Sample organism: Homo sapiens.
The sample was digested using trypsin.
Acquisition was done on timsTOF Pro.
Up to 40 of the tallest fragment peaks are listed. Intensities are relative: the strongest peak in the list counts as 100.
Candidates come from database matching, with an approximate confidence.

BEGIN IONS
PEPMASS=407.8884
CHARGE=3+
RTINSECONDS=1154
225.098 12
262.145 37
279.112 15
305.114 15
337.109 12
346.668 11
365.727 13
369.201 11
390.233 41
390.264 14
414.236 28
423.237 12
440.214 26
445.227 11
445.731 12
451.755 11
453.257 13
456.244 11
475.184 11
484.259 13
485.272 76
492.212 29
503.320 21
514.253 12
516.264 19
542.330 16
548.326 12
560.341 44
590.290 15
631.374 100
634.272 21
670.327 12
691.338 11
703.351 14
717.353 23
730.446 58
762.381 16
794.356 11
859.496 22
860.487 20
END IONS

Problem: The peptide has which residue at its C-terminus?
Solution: That is lysine (K).

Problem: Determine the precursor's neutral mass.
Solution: From (m/z − 1.00728) × 3 we get 1220.643 Da.

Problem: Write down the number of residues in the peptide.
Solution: It has 11 residues.

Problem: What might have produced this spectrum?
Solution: YAQEVAGLKDK (99%)

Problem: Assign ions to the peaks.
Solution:
- 262.145: y2
- 390.233: y3
- 503.320: y4
- 560.341: y5
- 631.374: y6
- 730.446: y7
- 365.727: y7(2+)
- 859.496: y8
- 492.212: b4
- 542.330: y5-H2O
- 485.272: y9-H2O(2+)
- 475.184: b4-NH3
- 414.236: internal GLKD

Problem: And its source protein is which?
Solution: CAP-Gly domain-containing linker protein 2 (CLIP2, Q9UDT6), residues 588 to 598.